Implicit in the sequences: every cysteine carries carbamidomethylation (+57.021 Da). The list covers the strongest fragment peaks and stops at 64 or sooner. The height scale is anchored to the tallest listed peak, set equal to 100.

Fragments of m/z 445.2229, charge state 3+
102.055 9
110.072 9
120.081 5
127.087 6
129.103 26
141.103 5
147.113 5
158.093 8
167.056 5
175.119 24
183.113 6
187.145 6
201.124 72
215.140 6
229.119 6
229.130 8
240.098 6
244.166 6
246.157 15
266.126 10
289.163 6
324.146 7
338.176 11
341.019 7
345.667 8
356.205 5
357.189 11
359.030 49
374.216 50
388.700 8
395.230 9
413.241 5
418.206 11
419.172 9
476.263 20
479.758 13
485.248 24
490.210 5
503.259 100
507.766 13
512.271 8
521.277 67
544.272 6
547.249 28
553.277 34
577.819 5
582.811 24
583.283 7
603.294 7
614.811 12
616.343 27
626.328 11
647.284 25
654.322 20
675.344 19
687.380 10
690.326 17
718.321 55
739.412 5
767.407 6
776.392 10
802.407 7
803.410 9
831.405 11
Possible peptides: {"DLM[+15.9949]RDALEQAR": "99%"}
Modifications: oxidation on M3
Formula: C53H92N18O20S
Calculated mass: 1332.6456 Da
Share of listed intensity explained: 64%
Cleavages seen: 9 of 10
Residues the ladder does not order: D1-L2
Ions assigned: 503.259 y4, 201.124 a2, 521.277 y9-CH4SO²⁺, 718.321 b6, 374.216 y3, 553.277 y9²⁺, 616.343 y5, 647.284 b5, 175.119 y1, 485.248 y4-H2O, 654.322 b6-CH4SO, 690.326 a6, 246.157 y2, 479.758 y8²⁺, 357.189 y3-NH3, 831.405 b7, 687.380 y6, 102.055 imm(E), 419.172 internal M[+15.9949]RD, 803.410 a7, 229.130 y2-NH3, 158.093 y1-NH3, 324.146 b5²⁺, 583.283 b5-CH4SO, 802.407 y7, 229.119 b2, 544.272 y9-H2O²⁺, 767.407 b7-CH4SO, 490.210 internal M[+15.9949]RDA, 356.205 y3-H2O

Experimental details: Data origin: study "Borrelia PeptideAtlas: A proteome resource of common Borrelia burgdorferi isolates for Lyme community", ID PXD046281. Organism: Borreliella burgdorferi. Sample conditions: run type: fraction series; strain: B31-5A4; extract: total proteome, high pH reversed-phase fractionation; fraction: fraction 14.